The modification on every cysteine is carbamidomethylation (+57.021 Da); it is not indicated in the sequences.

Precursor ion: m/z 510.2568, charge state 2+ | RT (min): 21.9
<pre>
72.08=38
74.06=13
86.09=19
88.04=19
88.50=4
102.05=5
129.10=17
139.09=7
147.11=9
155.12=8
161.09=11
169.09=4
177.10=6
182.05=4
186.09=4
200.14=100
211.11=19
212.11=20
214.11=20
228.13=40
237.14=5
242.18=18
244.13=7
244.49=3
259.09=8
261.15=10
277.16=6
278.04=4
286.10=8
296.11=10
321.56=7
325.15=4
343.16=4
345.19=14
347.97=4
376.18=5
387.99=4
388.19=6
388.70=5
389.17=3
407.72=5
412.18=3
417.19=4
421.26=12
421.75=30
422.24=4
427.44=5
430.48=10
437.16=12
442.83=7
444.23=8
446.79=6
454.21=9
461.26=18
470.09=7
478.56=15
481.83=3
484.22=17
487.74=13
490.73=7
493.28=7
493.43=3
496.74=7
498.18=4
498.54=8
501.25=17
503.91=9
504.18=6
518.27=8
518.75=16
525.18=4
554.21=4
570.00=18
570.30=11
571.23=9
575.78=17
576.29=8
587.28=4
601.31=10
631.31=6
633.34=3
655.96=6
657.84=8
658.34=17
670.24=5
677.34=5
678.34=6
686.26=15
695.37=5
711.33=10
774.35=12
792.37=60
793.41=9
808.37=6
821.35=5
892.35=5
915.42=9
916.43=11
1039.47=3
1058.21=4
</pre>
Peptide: NLDTSLDNK
Reliability: very strong
Formula: C41H70N12O18
Monoisotopic mass: 1018.4931 Da
Precursor mass error: +5.8 ppm
Explained intensity: 27%
Cleavages seen: 5 of 8
Protein match: Polyadenylate-binding protein (L484_002728, W9QI86)
Residues: 118-126
Residues the ladder does not order: N1-L2, S5-L6, N8-K9
Identified fragments: y2 (261.15) | y3 (376.18) | y5 (576.29) | y6 (677.34) | y7 (792.37) | b2 (228.13) | b3 (343.16) | y7-H2O (774.35) | y8-H2O++ (444.23) | b3-H2O (325.15) | a2 (200.14) | int. LDTS (417.19) | immonium T (74.06) | immonium D (88.04)

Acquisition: The sample derives from Morus alba. Sample conditions: material: suspension culture cells; extract: total protein, phenol extraction, tryptic digest. Protein digestion was performed with trypsin. Fragment spectra were generated by CID and measured on 6550 iFunnel Q-TOF LC/MS.